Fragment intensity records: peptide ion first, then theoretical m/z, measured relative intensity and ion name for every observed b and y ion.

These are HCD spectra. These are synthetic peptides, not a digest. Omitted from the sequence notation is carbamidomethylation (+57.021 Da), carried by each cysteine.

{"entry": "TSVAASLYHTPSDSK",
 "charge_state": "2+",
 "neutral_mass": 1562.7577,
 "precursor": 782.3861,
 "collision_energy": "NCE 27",
 "peaks": {"147.113": [0.141, "y1"], "189.087": [0.257, "b2"], "234.145": [0.994, "y2"], "288.155": [0.371, "b3"], "349.172": [0.079, "y3"], "359.193": [0.391, "b4"], "430.230": [0.102, "b5"], "436.204": [0.056, "y4"], "517.262": [0.087, "b6"], "533.257": [1.000, "y5"], "567.775": [0.141, "y10++"], "603.293": [0.252, "y11++"], "630.346": [0.067, "b7"], "634.304": [0.632, "y6"], "638.812": [0.604, "y12++"], "688.346": [0.681, "y13++"], "731.862": [0.199, "y14++"], "771.363": [0.640, "y7"], "930.468": [0.296, "b9"], "934.427": [0.890, "y8"], "1031.516": [0.493, "b10"], "1047.510": [0.385, "y9"], "1134.543": [0.949, "y10"], "1205.580": [0.717, "y11"], "1215.600": [0.052, "b12"], "1276.617": [0.618, "y12"], "1330.627": [0.597, "b13"], "1375.685": [0.074, "y13"], "1417.659": [0.088, "b14"]}}

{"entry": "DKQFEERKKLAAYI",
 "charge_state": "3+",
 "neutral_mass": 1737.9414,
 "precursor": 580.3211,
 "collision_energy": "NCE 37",
 "peaks": {"132.102": [1.000, "y1"], "244.129": [0.601, "b2"], "295.165": [0.774, "y2"], "366.202": [0.030, "y3"], "372.188": [0.423, "b3"], "519.256": [0.066, "b4"], "546.332": [0.130, "y9++"], "595.320": [0.136, "b9++"], "610.854": [0.066, "y10++"], "651.862": [0.209, "b10++"], "684.388": [0.279, "y11++"], "687.380": [0.183, "b11++"], "722.899": [0.410, "b12++"], "748.417": [0.259, "y12++"], "804.431": [0.299, "b13++"], "1061.537": [0.043, "b8"]}}

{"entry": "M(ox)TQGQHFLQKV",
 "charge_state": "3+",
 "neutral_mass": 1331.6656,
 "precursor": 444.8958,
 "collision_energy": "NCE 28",
 "peaks": {"118.086": [0.298, "y1"], "246.181": [0.840, "y2"], "249.090": [0.302, "b2"], "317.700": [0.091, "y5++"], "350.148": [0.052, "b6++"], "374.240": [0.270, "y3"], "377.149": [0.063, "b3"], "386.229": [0.387, "y6++"], "423.682": [0.039, "b7++"], "434.170": [0.114, "b4"], "450.259": [0.036, "y7++"], "478.769": [1.000, "y8++"], "480.224": [0.035, "b8++"], "487.324": [0.389, "y4"], "542.799": [0.385, "y9++"], "562.229": [0.082, "b5"], "593.322": [0.349, "y10++"], "608.301": [0.097, "b10++"], "634.392": [0.389, "y5"], "699.288": [0.074, "b6"], "771.451": [0.229, "y6"], "846.356": [0.040, "b7"], "956.531": [0.089, "y8"], "959.440": [0.051, "b8"]}}

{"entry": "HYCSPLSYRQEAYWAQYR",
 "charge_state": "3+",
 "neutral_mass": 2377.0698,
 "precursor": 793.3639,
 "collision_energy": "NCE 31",
 "peaks": {"175.119": [0.066, "y1"], "301.130": [0.482, "b2"], "338.182": [0.011, "y2"], "461.160": [0.031, "b3"], "466.241": [0.009, "y3"], "537.278": [0.029, "y4"], "548.192": [0.039, "b4"], "582.766": [0.011, "b9++"], "723.357": [0.045, "y5"], "746.836": [0.009, "b12++"], "758.329": [0.010, "b6"], "767.365": [0.011, "y11++"], "810.881": [0.033, "y12++"], "828.367": [0.013, "b13++"], "886.421": [0.032, "y6"], "915.950": [0.202, "y14++"], "957.458": [0.078, "y7"], "959.466": [0.274, "y15++"], "1039.481": [1.000, "y16++"], "1086.500": [0.027, "y8"], "1121.013": [0.588, "y17++"], "1214.559": [0.027, "y9"]}}

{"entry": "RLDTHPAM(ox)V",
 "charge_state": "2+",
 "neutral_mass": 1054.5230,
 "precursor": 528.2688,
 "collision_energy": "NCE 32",
 "peaks": {"118.086": [0.028, "y1"], "265.122": [0.187, "y2"], "270.192": [0.016, "b2"], "312.167": [0.180, "b5++"], "336.159": [0.049, "y3"], "336.163": [0.049, "y6++"], "360.693": [0.112, "b6++"], "385.219": [0.160, "b3"], "396.212": [0.414, "b7++"], "433.212": [0.295, "y4"], "469.729": [0.259, "b8++"], "486.267": [0.079, "b4"], "623.326": [1.000, "b5"], "671.318": [0.029, "y6"], "791.416": [0.107, "b7"]}}

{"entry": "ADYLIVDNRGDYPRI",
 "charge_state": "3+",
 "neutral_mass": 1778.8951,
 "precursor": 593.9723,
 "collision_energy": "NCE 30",
 "peaks": {"132.102": [0.080, "y1"], "187.071": [0.054, "b2"], "350.135": [0.251, "b3"], "385.256": [0.017, "y3"], "438.738": [0.008, "y7++"], "463.219": [0.084, "b4"], "495.759": [0.253, "y8++"], "548.319": [0.132, "y4"], "553.273": [0.118, "y9++"], "602.807": [0.631, "y10++"], "659.349": [1.000, "y11++"], "715.891": [0.402, "y12++"], "720.367": [0.013, "y6"], "797.423": [0.226, "y13++"], "854.936": [0.070, "y14++"]}}

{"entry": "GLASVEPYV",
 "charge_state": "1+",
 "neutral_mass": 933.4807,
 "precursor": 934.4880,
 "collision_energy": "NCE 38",
 "peaks": {"171.113": [0.643, "b2"], "242.150": [0.366, "b3"], "281.150": [1.000, "y2"], "329.182": [0.197, "b4"], "378.202": [0.456, "y3"]}}